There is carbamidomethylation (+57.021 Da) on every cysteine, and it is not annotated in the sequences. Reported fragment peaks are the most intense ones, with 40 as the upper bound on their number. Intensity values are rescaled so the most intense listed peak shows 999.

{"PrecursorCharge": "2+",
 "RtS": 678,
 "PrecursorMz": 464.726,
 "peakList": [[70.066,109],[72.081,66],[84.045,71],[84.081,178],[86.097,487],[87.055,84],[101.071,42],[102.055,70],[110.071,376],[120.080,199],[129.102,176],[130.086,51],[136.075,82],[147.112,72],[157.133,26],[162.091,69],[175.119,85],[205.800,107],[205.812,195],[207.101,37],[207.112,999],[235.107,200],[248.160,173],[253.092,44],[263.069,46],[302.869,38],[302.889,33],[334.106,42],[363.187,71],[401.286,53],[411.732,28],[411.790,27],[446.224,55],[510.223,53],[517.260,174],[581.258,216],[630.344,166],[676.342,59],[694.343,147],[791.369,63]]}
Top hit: SFIAM[Oxidation]DTK
Reliability: 0.99
Modified residues: oxidation on M5
Elemental formula: C40H65N9O14S
Calculated monoisotopic mass: 927.4372 Da
Share of listed intensity explained: 67%
Cleavages seen: 6 of 7
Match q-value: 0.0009
Protein match: von Willebrand factor A domain-containing protein 8 (Vwa8, Q8CC88)
Residues: 1880-1887
Organism: Mus musculus
What each peak is:
m/z 84.081: immonium K-NH3
m/z 86.097: immonium L/I
m/z 120.080: immonium F
m/z 129.102: y1-H2O
m/z 130.086: y1-NH3
m/z 147.112: y1
m/z 207.112: a2
m/z 235.107: b2
m/z 248.160: y2
m/z 263.069: internal M[Oxidation]D
m/z 334.106: internal AM[Oxidation]D
m/z 363.187: y3
m/z 446.224: y4-CH4SO
m/z 510.223: y4
m/z 517.260: y5-CH4SO
m/z 581.258: y5
m/z 630.344: y6-CH4SO
m/z 694.343: y6

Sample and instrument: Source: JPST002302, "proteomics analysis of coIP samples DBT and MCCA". Sample species: Mus musculus. Experimental condition: genotype: wild type; treatment: IgG control pull-down. Protease: trypsin. For these measurements the instrument was Q Exactive and fragmentation was done by HCD.